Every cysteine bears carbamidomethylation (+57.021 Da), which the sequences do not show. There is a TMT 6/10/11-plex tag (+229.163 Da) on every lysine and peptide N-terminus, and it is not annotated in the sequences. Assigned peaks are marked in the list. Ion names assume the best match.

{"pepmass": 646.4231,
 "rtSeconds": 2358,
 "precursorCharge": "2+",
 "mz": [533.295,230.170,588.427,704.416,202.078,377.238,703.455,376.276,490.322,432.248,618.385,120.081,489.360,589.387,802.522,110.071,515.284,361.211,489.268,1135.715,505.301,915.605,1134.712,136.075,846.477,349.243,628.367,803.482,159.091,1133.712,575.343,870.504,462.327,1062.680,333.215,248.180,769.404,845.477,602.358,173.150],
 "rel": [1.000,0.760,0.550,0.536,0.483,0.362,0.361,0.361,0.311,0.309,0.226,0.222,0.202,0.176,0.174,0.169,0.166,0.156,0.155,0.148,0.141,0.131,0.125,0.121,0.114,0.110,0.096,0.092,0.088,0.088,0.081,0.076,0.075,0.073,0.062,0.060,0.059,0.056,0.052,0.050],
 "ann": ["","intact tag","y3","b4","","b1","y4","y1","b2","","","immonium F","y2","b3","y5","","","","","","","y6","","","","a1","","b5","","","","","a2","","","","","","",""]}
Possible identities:
  FIVN(+0.98)VLK (99%)
Formula: C57[13C]8H108N10[15N]2O14 | Share of listed intensity explained: 52% | Bond coverage: 6 of 6 | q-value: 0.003

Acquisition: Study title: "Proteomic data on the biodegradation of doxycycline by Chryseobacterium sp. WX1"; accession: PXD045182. Derived from Chryseobacterium sp. P567. The sample: strain: WX1; material: cells; time: 24 h; medium: doxycycline degradation medium. The protein sample was treated with trypsin for digestion. Spectra were recorded on Orbitrap Exploris 480 using HCD fragmentation.